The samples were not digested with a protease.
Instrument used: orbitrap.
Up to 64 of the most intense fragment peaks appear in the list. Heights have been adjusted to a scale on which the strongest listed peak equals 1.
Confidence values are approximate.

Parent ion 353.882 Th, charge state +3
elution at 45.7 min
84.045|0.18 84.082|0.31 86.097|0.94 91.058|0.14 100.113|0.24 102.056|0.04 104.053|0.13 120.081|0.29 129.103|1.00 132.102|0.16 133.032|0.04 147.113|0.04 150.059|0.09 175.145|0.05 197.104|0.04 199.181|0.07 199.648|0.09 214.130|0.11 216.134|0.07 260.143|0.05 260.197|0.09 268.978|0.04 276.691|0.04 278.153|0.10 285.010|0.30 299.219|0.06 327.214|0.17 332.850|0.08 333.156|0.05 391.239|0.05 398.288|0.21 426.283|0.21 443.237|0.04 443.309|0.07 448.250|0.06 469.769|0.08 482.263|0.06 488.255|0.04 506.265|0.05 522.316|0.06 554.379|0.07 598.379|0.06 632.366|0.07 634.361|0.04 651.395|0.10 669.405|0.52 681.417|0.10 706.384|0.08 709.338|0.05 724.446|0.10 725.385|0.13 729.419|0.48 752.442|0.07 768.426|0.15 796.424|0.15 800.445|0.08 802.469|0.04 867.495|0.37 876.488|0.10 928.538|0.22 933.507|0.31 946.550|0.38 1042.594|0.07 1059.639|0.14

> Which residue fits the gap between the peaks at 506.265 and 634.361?
The match is lysine (K): gap 128.096, residue mass 128.095.

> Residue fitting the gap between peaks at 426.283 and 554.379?
The spacing comes out at 128.096. That corresponds to lysine (K), residue mass 128.095.

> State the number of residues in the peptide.
9 residues long.

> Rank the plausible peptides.
GRLVKDMKI [0.99]

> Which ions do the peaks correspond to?
y(1)	132.102
y(2)	260.197
y(3)	391.239
y(4)	506.265
y(5)	634.361
b(2)	214.130
b(3)	327.214
b(4)	426.283
b(5)	554.379
b(6)	669.405
b(7)	800.445
b(8)	928.538
y(4)-18	488.255
b(2)-17	197.104
b(6)-18	651.395
a(3)	299.219
a(4)	398.288
precursor	1059.639
imm K-17	84.082
imm L/I	86.097
imm M	104.053

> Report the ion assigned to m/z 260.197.
The identity of the m/z 260.197 peak is y(2): the last 2 residues (KI), charge 1+.

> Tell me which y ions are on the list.
y1, y2, y3, y4 and y5.